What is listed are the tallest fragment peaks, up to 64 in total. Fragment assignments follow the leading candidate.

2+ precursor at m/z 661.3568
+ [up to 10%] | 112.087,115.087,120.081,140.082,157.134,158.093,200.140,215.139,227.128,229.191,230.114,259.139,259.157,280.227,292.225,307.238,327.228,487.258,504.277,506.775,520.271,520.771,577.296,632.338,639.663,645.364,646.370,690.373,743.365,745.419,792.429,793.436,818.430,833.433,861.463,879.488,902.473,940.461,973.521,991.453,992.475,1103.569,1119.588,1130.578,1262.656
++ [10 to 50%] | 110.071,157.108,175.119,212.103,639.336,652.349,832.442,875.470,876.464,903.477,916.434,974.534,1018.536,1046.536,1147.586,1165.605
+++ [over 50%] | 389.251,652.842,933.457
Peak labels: b7 at 933.457, y3 at 389.251, prec-NH3^2+ at 652.842, y1 at 175.119, y9 at 1165.605, b7-NH3 at 916.434, y8 at 1018.536, y1-H2O at 157.108, b9 at 1147.586, y7 at 832.442, prec-H2O^2+ at 652.349, b8 at 1046.536, Imm-R-NH3 at 112.087, y1-NH3 at 158.093, b6 at 818.430, Imm-F at 120.081, b5 at 690.373, y2-NH3 at 259.139, y5 at 632.338, b4 at 577.296, a9 at 1119.588, y6 at 745.419, y4 at 504.277, internal LT at 215.139, b9-NH3 at 1130.578, y4-NH3 at 487.258
Best hit: RFWSLQDLTR
Est. probability: 0.99
PTMs: none
Protein: Ras-responsive element-binding protein 1 (RREB1, Q92766)
Species: Homo sapiens
Neutral mass: 1320.699 Da

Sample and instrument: Organism: Homo sapiens. Experimental condition: strain: U2OS; treatment: hydroxyurea; time: 24 h; extract: His10-SUMO-2 conjugate purification (denaturing). Proteins were digested with trypsin. Fragmentation technique: HCD.